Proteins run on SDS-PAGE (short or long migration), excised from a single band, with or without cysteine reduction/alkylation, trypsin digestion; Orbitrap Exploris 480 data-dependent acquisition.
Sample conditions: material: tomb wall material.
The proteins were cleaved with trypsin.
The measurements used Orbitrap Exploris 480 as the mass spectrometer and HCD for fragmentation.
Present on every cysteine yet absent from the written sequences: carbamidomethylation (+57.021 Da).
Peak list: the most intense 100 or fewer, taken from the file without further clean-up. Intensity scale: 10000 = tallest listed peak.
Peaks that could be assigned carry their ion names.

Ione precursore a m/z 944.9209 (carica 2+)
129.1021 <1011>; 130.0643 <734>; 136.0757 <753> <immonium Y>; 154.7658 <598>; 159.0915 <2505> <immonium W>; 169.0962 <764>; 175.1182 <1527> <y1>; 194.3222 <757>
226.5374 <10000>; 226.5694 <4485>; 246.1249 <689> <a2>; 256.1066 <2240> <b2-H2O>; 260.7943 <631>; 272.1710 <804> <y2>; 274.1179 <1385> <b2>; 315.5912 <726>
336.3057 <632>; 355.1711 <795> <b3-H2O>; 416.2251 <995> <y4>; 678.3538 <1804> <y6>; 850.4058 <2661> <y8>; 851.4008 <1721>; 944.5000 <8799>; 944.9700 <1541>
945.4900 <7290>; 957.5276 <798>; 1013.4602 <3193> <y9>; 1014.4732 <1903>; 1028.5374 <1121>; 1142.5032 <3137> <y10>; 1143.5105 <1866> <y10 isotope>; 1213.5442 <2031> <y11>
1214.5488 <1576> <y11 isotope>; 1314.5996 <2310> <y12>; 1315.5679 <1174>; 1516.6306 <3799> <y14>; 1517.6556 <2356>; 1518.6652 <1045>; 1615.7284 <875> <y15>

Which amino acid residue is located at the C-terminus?
Arginine (R)

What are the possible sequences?
WSVSDTAEYGDYVSGPR (prob. 0.99)

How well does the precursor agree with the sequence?
The deviation from the calculated m/z of 944.9210 is -0.1 ppm.

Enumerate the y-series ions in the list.
y1, y2, y4, y6, y8, y9, y10, y11, y12, y14 and y15.

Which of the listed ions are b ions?
b2.

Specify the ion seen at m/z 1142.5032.
The ion observed at m/z 1142.5032 is y10. It represents the last 10 residues (EYGDYVSGPR), charge 1+.